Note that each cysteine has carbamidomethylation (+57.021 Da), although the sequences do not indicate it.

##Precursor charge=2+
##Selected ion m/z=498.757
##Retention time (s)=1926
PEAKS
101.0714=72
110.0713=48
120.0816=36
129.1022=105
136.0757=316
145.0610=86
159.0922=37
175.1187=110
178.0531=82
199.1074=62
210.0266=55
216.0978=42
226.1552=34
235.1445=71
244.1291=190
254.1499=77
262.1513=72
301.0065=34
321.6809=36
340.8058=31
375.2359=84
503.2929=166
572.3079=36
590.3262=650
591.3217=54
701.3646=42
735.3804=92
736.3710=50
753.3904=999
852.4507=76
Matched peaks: Q immonium = 101.0714, Y immonium = 136.0757, b2 = 145.0610, y1 = 175.1187, SQ internal = 216.0978, b3 = 244.1291, y2 = 262.1513, y3 = 375.2359, y4 = 503.2929, y5 = 590.3262, y6 = 753.3904, y7 = 852.4507
Top candidate: SGVYSQISR - 0.99
Modified residues: none | Chemical formula: C42H69N13O15 | Share of listed intensity explained: 74% | Bonds covered: 7 of 8 | Measured neutral mass: 995.499 Da | Cleavage: one end was not made by the enzyme | Residues whose order the peaks leave open: S1-G2

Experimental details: The peptides come from proteins digested with trypsin. The instrument in this experiment was Q Exactive; ions were fragmented by HCD.